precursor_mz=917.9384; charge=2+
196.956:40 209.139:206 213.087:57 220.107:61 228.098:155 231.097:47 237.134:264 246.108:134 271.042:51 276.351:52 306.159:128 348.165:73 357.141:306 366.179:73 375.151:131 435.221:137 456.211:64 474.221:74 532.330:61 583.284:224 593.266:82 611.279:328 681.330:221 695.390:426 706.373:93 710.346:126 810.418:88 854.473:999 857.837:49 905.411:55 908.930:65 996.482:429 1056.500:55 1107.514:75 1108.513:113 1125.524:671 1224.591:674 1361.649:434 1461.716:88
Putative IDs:
1) SGTEVHVEGEDYLIMR [0.99]
Chemical formula: C78H123N21O28S; Calculated monoisotopic mass: 1833.8567 Da; Precursor error: +3.0 ppm; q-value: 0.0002; Species: Chlorobaculum tepidum
Peak identities: internal-VH-CO 209.139, internal-TE-H2O 213.087, b(3)-H2O 228.098, internal-TE 231.097, internal-VH 237.134, b(3) 246.108, y(2) 306.159, internal-EVH-H2O 348.165, b(4)-H2O 357.141, internal-EVH 366.179, b(4) 375.151, b(5)-H2O 456.211, b(5) 474.221, y(4) 532.330, a(6) 583.284, b(6)-H2O 593.266, b(6) 611.279, y(11) 2+ 681.330, y(5) 695.390, b(7) 710.346, y(6) 810.418, precursor-H2O 2+ 908.930, y(8) 996.482, y(9)-H2O 1107.514, y(9) 1125.524, y(10) 1224.591, y(11) 1361.649

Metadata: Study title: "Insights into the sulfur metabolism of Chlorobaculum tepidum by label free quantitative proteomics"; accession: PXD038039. Sample source (organism): Chlorobaculum tepidum TLS. Sample details: material: whole cell lysate; time: 40 hours post incubation. The digest was prepared with trypsin. Precursors were fragmented using HCD.